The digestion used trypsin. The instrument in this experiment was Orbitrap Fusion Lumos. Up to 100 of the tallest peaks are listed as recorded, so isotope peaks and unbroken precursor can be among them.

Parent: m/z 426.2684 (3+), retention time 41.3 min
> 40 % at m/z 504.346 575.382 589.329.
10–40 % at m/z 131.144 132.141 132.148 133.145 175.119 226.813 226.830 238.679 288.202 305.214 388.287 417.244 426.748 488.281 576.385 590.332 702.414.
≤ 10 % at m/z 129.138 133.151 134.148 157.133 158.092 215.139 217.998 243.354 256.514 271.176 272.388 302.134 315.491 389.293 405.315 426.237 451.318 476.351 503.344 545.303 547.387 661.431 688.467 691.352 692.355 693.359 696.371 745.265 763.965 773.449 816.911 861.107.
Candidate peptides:
- K(+304.21)AAITAEIR 0.95
- (+304.21)-KAAITAEIR 0.05
The fragments leave the site open.
PTMs: a TMTpro tag on K1; Error: -0.1 ppm; Intensity explained: 74%; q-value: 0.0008; Observed mass: 1275.783 Da
Interpreted peaks for the first candidate: y1 175.12 | y2 288.20 | y3 417.24 | y4 488.28 | y5 589.33 | y6 702.41 | y7 773.45 | b2 504.35 | b3 575.38 | b4 688.47 | y1-17 158.09 | y2-17 271.18 | a1 405.32 | a2 476.35 | a3 547.39 | int. IT 215.14 | int. TAE 302.13 | cleaved tag 305.21 | reporter 129.14 | reporter 131.14 | reporter 132.14 | reporter 132.15 | reporter 133.15 | reporter 133.15 | reporter 134.15 | b3 iso1 576.39 | y5 iso1 590.33